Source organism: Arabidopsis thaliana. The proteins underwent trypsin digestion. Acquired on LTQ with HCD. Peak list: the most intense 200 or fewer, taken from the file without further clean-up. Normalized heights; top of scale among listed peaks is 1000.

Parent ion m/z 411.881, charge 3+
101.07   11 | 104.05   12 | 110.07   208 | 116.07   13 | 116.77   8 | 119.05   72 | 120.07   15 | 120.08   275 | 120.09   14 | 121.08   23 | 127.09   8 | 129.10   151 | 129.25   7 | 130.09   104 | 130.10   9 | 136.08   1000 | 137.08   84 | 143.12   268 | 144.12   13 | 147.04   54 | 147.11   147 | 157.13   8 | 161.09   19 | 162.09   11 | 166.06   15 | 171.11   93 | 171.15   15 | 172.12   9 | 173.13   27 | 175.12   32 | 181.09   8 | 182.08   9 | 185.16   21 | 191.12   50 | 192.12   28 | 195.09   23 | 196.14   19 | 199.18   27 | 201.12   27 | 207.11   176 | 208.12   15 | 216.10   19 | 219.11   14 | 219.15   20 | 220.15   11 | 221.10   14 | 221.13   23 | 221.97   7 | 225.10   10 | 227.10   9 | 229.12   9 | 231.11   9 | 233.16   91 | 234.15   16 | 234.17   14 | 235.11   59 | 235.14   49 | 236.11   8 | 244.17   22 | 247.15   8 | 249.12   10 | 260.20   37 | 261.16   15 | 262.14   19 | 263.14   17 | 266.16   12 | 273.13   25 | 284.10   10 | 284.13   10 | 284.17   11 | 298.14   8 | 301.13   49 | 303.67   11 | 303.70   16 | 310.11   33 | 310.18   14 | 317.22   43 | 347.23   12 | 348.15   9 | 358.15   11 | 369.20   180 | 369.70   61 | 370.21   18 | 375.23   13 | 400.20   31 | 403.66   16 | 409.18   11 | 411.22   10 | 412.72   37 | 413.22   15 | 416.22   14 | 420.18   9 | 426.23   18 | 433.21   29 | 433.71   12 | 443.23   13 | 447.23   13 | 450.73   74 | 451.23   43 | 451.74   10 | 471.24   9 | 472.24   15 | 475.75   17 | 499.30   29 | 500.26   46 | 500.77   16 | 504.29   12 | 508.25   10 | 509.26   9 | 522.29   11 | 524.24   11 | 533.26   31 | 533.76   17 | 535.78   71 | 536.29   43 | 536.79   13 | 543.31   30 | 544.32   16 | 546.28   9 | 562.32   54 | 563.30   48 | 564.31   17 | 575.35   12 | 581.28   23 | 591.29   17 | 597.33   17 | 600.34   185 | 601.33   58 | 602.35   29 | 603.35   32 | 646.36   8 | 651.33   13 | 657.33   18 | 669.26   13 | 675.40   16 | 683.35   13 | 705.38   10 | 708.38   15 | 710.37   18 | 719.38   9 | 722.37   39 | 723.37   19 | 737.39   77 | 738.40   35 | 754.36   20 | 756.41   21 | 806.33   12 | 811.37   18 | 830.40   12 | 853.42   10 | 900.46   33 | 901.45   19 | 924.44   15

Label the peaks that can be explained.
147.11: y1 | 260.20: y2 | 317.22: y3 | 543.31: y5 | 600.34: y6 | 737.39: y7 | 369.20: y7²⁺ | 900.46: y8 | 450.73: y8²⁺ | 500.26: y9²⁺ | 535.78: y10²⁺ | 235.11: b2 | 129.10: y1-H2O | 130.09: y1-NH3 | 719.38: y7-H2O | 207.11: a2 | 143.12: int(AV-CO) | 171.11: int(AV) | 195.09: int(HG) | 227.10: int(PE) | 235.14: int(VY-CO) | 263.14: int(VY) | 273.13: int(YH-CO) | 301.13: int(YH) | 400.20: int(VYH) | 471.24: int(AVYH) | 110.07: immonium H | 136.08: immonium Y | 130.10: y1-H2O iso1 | 137.08: immonium Y iso1 | 144.12: int(AV-CO) iso1 | 172.12: int(AV) iso1 | 208.12: a2 iso1 | 236.11: b2 iso1 | 369.70: y7²⁺ iso1 | 370.21: y7²⁺ iso2 | 451.23: y8²⁺ iso1 | 451.74: y8²⁺ iso2 | 500.77: y9²⁺ iso1 | 536.29: y10²⁺ iso1 | 536.79: y10²⁺ iso2 | 544.32: y5 iso1 | 601.33: y6 iso1 | 738.40: y7 iso1

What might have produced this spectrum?
1. YAVYHGPEGLK: 0.99